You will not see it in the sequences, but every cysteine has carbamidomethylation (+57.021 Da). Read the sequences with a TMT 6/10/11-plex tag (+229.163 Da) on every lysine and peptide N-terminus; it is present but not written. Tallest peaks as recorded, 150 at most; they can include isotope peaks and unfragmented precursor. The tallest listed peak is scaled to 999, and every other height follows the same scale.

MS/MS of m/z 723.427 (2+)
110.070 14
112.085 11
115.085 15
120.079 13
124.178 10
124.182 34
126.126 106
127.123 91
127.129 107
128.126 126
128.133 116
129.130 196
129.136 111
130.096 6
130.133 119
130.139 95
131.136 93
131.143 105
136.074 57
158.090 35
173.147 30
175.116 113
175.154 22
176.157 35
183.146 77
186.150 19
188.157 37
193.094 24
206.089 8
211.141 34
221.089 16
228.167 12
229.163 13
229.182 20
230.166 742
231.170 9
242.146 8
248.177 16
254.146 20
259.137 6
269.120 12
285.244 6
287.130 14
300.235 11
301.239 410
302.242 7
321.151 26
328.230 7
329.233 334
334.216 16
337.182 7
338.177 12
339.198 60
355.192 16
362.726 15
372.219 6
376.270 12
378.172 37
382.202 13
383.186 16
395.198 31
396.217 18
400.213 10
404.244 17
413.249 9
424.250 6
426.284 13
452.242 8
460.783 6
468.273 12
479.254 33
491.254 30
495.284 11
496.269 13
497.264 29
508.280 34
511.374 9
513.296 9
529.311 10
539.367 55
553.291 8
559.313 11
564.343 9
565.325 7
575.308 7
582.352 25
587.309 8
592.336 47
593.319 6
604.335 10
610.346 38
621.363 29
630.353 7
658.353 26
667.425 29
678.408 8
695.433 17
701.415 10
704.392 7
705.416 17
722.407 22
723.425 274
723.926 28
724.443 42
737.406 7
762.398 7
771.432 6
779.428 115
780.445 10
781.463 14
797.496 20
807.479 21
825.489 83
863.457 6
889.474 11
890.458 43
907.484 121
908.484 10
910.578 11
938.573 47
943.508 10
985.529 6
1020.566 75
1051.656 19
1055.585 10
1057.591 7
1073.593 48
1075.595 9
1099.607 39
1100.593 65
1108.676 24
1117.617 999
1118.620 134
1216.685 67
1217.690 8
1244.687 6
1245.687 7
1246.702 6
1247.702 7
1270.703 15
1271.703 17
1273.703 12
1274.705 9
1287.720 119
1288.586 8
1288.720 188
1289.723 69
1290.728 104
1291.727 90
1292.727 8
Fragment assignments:
112.085: imm(R-NH3)
126.126: tag reporter
127.123: tag reporter
127.129: tag reporter
128.126: tag reporter
128.133: tag reporter
129.130: tag reporter
129.136: tag reporter
130.133: tag reporter
130.139: tag reporter
131.136: tag reporter
131.143: tag reporter
136.074: imm(Y)
158.090: y1-NH3+
175.116: y1+
183.146: int(PL-CO)
193.094: int(GY-CO)
211.141: int(PL)
221.089: int(GY)
230.166: whole tag
231.170: whole tag M+1
242.146: int(LQ)
269.120: int(QGT-H2O)
287.130: int(QGT)
301.239: a1+
302.242: a1+ M+1
321.151: y2-NH3+
329.233: b1+
338.177: y2+
339.198: int(PLQ)
378.172: y3-NH3+
395.198: y3+
396.217: int(PLQG)
400.213: int(LQGT)
426.284: b2+
491.254: y4-NH3+
497.264: int(PLQGT)
508.280: y4+
511.374: a3+
539.367: b3+
559.313: y10++
604.335: y5-NH3+
610.346: int(PLQGTL)
621.363: y5+
667.425: b4+
704.392: y6-H2O+
723.425: p++
723.926: p++ M+1
762.398: y7-NH3+
779.428: y7+
797.496: a6+
807.479: b6-H2O+
825.489: b6+
889.474: y8-H2O+
890.458: y8-NH3+
907.484: y8+
908.484: y8+ M+1
910.578: a7+
938.573: b7+
1020.566: y9+
1051.656: b8+
1099.607: y10-H2O+
1100.593: y10-NH3+
1108.676: b9+
1117.617: y10+
1118.620: y10+ M+1
Proposed peptide: VPLQGTLLGYR
P(correct): 99%
Other candidates: none close
Modified residues: only the fixed ones; Elemental formula: C64[13C]4H113N16[15N]O17; Calculated mass: 1444.8605 Da; Cleavages seen: 9 of 10; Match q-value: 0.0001; Protein: Tyrosine-protein kinase receptor UFO (Axl, Q00993); Organism: Mus musculus; Measured neutral mass: 1444.839 Da; Residues the ladder does not order: G5-T6

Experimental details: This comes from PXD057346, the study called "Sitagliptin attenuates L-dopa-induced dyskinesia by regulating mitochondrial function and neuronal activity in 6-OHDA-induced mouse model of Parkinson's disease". Organism: Mus musculus. Sample details: run type: fraction series; material: striatum; mixed conditions: vehicle + L-dopa and sitagliptin + L-dopa; fraction: fraction 01. Proteins were subjected to digestion with trypsin. Instrument = Orbitrap Exploris 240; fragmentation = HCD.